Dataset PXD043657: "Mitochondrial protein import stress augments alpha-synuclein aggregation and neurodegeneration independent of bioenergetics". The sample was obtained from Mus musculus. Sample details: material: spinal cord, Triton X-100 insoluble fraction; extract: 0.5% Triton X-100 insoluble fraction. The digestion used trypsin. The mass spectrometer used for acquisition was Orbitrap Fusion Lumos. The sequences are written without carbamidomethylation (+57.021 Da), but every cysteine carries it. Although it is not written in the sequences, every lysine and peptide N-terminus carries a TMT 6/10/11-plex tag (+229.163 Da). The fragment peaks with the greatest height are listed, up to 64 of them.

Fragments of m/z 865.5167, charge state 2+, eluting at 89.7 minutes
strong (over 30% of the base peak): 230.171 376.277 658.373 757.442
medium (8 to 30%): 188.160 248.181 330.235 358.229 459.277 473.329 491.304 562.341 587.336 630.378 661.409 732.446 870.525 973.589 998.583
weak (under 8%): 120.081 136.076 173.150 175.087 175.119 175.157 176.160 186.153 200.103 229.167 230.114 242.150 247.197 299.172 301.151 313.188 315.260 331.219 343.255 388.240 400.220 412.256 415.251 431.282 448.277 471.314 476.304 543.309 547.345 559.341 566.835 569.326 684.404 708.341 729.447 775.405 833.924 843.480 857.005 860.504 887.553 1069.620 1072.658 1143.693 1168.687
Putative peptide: QTQAVLQAVADK, probability 0.99
PTMs: only the fixed ones; Formula: C70[13C]8H134N18[15N]2O23; Theoretical neutral mass: 1729.0140 Da; Precursor mass error: +2.8 ppm; Share of listed intensity explained: 77%; Protein's organism: Mus musculus; Residues the ladder does not order: none
Peak labels: 200.103 -> int QA | 230.114 -> int TQ | 230.171 -> intact tag | 242.150 -> int LQ | 299.172 -> int QAV | 301.151 -> int TQA | 313.188 -> int LQA | 330.235 -> a1 | 358.229 -> b1 | 376.277 -> y1 | 400.220 -> int TQAV | 412.256 -> int QAVL | 431.282 -> a2 | 459.277 -> b2 | 491.304 -> y2 | 559.341 -> a3 | 562.341 -> y3 | 569.326 -> b3-H2O | 587.336 -> b3 | 630.378 -> a4 | 658.373 -> b4 | 661.409 -> y4 | 729.447 -> a5 | 732.446 -> y5 | 757.442 -> b5 | 843.480 -> y6-NH3 | 857.005 -> precursor-NH3(2+) | 860.504 -> y6 | 870.525 -> b6 | 973.589 -> y7 | 998.583 -> b7 | 1069.620 -> b8 | 1072.658 -> y8 | 1143.693 -> y9 | 1168.687 -> b9